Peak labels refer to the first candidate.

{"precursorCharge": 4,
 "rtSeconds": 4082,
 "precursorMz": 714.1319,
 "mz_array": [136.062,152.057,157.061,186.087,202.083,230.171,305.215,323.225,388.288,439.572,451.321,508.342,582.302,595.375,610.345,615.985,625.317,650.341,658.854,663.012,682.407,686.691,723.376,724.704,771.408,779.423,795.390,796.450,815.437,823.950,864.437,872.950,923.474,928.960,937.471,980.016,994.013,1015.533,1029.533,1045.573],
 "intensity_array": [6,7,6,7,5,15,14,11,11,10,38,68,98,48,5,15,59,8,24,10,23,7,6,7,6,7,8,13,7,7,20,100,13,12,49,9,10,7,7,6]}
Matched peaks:
| m/z | ion |
|---|---|
| 451.321 | y1 |
| 508.342 | y2 |
| 595.375 | y3 |
| 682.407 | y4 |
| 796.450 | y5 |
| 1045.573 | b6 |
| 658.854 | b8++ |
| 439.572 | b8+++ |
| 723.376 | b9++ |
| 815.437 | b11++ |
| 872.950 | b12++ |
| 582.302 | b12+++ |
| 937.471 | b13++ |
| 625.317 | b13+++ |
| 994.013 | b14++ |
| 663.012 | b14+++ |
| 1029.533 | b15++ |
| 686.691 | b15+++ |
| 724.704 | b16+++ |
| 779.423 | y5-NH3 |
| 650.341 | b8-NH3++ |
| 771.408 | b10-NH3++ |
| 864.437 | b12-NH3++ |
| 928.960 | b13-NH3++ |
| 186.087 | internal-AN |
| 202.083 | internal-NS |
| 305.215 | cleaved tag |
Sequence: (tmtpro)-RQAQQERDELADEIANSSGK(tmtpro), 99%
Error: +3.9 ppm; Matched intensity: 85%; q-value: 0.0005; Protein: Myosin-9 (Myh9, Q8VDD5); Residues: 1697-1716; Taxon: Mus musculus

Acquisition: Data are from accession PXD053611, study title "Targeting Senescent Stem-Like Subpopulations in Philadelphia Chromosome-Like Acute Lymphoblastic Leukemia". The sample comes from Mus musculus. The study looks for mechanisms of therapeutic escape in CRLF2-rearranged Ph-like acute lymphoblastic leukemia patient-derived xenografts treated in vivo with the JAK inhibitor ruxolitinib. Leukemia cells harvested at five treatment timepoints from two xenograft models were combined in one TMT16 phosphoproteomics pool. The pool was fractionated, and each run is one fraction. The sample: run type: fraction series; material: leukemia cells from xenograft; health: CRLF2-rearranged Ph-like B-cell acute lymphoblastic leukemia; treatment: ruxolitinib in vivo; extract: TiO2 phosphopeptide enrichment; mixed channels: ruxolitinib 0, 3, 7, 28, 56 days in two xenograft models; fraction: 8. Digestion was done with trypsin. The instrument was Q Exactive HF, and the fragmentation method was HCD.